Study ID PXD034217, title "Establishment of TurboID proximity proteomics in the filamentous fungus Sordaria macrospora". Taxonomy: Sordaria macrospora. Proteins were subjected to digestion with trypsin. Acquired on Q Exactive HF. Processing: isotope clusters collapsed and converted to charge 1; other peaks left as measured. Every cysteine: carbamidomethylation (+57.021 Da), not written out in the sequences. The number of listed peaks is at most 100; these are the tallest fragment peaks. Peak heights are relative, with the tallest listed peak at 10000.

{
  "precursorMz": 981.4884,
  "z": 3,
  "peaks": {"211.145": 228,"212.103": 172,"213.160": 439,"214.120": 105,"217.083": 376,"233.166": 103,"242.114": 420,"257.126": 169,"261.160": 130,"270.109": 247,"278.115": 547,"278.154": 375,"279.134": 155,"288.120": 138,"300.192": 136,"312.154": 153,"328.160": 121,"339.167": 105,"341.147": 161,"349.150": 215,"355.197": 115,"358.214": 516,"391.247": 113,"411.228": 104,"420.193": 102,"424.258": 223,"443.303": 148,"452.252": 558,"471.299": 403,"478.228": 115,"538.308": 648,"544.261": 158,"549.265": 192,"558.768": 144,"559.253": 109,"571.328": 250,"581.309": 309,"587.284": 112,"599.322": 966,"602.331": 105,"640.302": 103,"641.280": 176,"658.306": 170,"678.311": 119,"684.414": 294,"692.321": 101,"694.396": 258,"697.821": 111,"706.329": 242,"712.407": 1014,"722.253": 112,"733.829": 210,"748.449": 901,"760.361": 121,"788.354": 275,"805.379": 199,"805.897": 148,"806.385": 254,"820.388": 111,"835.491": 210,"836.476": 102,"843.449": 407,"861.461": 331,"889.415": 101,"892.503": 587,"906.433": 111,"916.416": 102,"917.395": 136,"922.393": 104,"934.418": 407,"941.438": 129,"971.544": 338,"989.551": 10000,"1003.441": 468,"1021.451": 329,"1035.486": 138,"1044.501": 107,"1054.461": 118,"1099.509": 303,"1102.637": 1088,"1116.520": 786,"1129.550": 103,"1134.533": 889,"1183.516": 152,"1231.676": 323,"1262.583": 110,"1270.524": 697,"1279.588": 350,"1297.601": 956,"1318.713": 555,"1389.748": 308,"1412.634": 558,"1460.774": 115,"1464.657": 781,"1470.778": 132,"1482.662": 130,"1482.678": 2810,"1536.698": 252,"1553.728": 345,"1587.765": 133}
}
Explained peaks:
internal IP 211.145
b2 213.160
internal AAA 214.120
internal SE 217.083
internal IF-CO 233.166
internal PGS 242.114
internal NAA 257.126
internal IF 261.160
internal ASE-H2O 270.109
internal YN 278.115
y2 278.154
internal ASE 288.120
b3 300.192
internal NAAA 328.160
internal PGSP 339.167
internal YNA 349.150
internal IPGS 355.197
internal PIF 358.214
b4-H2O 411.228
internal PGSPI 452.252
internal PIFI 471.299
internal SLYN 478.228
y4 538.308
b5 544.261
internal PGSPIF 599.322
b6-NH3 641.280
b6 658.306
y6 748.449
b7-NH3 788.354
b7 805.379
y8 892.503
b8-H2O 916.416
b8-NH3 917.395
b8 934.418
y9-H2O 971.544
y9 989.551
b9-H2O 1003.441
b9 1021.451
y10 1102.637
b10-H2O 1116.520
b10 1134.533
y11 1231.676
b11-H2O 1279.588
b11 1297.601
y12 1318.713
y13 1389.748
y14 1460.774
b13-H2O 1464.657
b13 1482.678
b14-NH3 1536.698
b14 1553.728
First choice: VLSEDNFESLYNAAASEIPGSPIFIMK, probability 99%
Mods: none
Precursor mass error: +0.5 ppm
Bond coverage: 19 of 26
Protein: Biotin carboxylase (SMACR_09567, A0A8S8ZG96)
Residues: 257-283
Precursor neutral mass: 2941.443 Da
Residues the ladder does not order: V1-L2, E4-D5, N12-A13, G20-S21, P22-I23, F24-I25, M26-K27